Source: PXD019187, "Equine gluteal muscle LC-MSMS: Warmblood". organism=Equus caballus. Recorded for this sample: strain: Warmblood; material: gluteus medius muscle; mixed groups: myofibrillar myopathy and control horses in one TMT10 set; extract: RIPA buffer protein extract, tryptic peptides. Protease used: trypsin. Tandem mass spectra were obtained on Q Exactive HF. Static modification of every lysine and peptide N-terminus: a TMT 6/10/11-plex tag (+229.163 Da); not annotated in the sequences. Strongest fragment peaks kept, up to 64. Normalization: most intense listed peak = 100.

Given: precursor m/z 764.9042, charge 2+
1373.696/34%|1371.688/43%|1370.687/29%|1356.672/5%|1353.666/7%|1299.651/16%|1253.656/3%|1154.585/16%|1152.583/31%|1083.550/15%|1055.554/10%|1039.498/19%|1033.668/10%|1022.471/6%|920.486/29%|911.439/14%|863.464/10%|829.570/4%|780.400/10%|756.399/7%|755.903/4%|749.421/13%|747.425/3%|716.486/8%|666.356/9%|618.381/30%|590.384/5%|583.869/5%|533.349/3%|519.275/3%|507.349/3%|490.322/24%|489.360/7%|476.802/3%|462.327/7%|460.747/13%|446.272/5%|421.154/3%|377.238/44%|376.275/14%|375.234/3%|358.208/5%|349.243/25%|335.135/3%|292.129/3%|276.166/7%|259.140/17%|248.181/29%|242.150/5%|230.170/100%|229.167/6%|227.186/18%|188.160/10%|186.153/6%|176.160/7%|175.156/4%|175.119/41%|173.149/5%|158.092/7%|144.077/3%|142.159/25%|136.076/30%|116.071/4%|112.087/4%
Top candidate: FLQMNGYAVTR
Probability correct: 99%
PTMs: only the fixed ones
Formula: C66[13C]4H110N17[15N]O18S
Theoretical neutral mass: 1527.8071 Da
Error: -8.6 ppm
Bonds covered: 10 of 10
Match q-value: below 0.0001
Protein's organism: Equus caballus
Order taken from the database: none
Peaks accounted for:
| m/z | ion |
|---|---|
| 175.119 | y1 |
| 276.166 | y2 |
| 375.234 | y3 |
| 446.272 | y4 |
| 666.356 | y6 |
| 780.400 | y7 |
| 911.439 | y8 |
| 1039.498 | y9 |
| 1152.583 | y10 |
| 377.238 | b1 |
| 490.322 | b2 |
| 618.381 | b3 |
| 749.421 | b4 |
| 863.464 | b5 |
| 920.486 | b6 |
| 1083.550 | b7 |
| 1154.585 | b8 |
| 1253.656 | b9 |
| 158.092 | y1-NH3 |
| 259.140 | y2-NH3 |
| 358.208 | y3-NH3 |
| 1022.471 | y9-NH3 |
| 349.243 | a1 |
| 462.327 | a2 |
| 590.384 | a3 |
| 1055.554 | a7 |
| 755.903 | precursor-H2O++ |
| 756.399 | precursor-NH3++ |
| 242.150 | internal LQ |
| 292.129 | internal GYA |
| 335.135 | internal NGY |
| 112.087 | immonium R-NH3 |
| 136.076 | immonium Y |
| 230.170 | tag ion |